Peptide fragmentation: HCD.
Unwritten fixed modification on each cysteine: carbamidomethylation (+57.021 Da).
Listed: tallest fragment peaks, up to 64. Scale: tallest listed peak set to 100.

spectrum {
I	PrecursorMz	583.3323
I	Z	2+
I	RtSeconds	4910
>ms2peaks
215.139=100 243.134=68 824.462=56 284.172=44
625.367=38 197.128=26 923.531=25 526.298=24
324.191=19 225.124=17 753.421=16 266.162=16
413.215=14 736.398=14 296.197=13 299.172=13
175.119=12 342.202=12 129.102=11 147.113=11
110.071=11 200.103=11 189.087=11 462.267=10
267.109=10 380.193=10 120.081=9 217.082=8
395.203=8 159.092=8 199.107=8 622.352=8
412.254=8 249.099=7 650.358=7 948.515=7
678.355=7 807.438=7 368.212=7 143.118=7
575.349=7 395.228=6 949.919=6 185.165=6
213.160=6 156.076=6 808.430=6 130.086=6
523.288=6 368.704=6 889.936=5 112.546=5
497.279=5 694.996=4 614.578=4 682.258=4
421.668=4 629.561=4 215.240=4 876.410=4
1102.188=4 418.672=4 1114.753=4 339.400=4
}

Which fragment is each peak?
147.113,y1+ +K
284.172,y2+ +H
413.215,y3+ +E
526.298,y4+ +L
625.367,y5+ +V
753.421,y6+ +Q
824.462,y7+ +A
923.531,y8+ +V
462.267,y8++
243.134,b2+ +EL
342.202,b3+ +V
129.102,y1-H2O+
130.086,y1-NH3+
266.162,y2-H2O+
395.203,y3-H2O+
736.398,y6-NH3+
368.212,y6-H2O++
368.704,y6-NH3++
807.438,y7-NH3+
225.124,b2-H2O+
324.191,b3-H2O+
395.228,b4-H2O+
523.288,b5-H2O+
622.352,b6-H2O+
215.139,a2+
185.165,internal LV-CO
200.103,internal AQ
213.160,internal LV
249.099,internal EH-H2O
267.109,internal EH
299.172,internal VAQ
380.193,internal LEH
412.254,internal LVAQ
110.071,immonium H

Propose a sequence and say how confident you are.
#1 ELVAQVLEHK, very strong